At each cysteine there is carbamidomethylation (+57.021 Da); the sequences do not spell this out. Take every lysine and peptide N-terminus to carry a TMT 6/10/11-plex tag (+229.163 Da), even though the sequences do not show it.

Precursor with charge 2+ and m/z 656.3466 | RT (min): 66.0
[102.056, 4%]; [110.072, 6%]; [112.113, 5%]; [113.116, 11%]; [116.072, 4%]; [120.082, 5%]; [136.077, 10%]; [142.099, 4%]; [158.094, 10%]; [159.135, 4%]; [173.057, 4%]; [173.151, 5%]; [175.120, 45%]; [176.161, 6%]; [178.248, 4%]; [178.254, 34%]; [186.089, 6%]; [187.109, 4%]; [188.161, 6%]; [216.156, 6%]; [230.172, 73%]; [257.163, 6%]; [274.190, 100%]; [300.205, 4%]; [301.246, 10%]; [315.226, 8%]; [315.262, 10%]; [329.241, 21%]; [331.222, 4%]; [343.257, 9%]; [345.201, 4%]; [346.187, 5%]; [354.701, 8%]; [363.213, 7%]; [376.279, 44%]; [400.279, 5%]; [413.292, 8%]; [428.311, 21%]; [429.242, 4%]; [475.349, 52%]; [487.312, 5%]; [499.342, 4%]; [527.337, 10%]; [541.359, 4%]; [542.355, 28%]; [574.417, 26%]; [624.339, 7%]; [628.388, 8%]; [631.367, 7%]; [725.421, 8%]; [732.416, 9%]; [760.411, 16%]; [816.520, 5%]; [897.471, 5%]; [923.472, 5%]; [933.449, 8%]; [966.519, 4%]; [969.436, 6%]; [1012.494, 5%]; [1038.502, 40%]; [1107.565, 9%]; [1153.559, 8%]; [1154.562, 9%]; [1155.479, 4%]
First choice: LGSSGEYDVR
Reliability: 99%
Formula: C53[13C]4H91N14[15N]O20 | Precursor mass error: +8.9 ppm | Share of listed intensity explained: 44% | Backbone bonds with an ion: 8 of 9 | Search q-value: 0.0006 | From protein: DUF1905 domain-containing protein (Dhaf_2322, B8FTB9) | Position in protein: 75-84 | Protein's organism: Desulfitobacterium hafniense | Measured neutral mass: 1310.679 Da | Order taken from the database: S4-G5
Fragment annotation:
* 102.056 = imm E
* 136.077 = imm Y
* 158.094 = y1-17
* 175.120 = y1
* 230.172 = intact tag
* 257.163 = y2-17
* 274.190 = y2
* 315.262 = a1
* 343.257 = b1
* 400.279 = b2
* 487.312 = b3
* 631.367 = b5
* 732.416 = a6
* 760.411 = b6
* 923.472 = b7
* 969.436 = y9
* 1038.502 = b8

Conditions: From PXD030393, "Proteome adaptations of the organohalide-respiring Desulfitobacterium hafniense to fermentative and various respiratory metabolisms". Species sampled: Desulfitobacterium hafniense DCB-2. Sample conditions: strain: DCB-2; material: cells; extract: OFF-Gel peptide fraction; fraction: 01. Protease for the digest: trypsin. Measured on Orbitrap Fusion Lumos (HCD).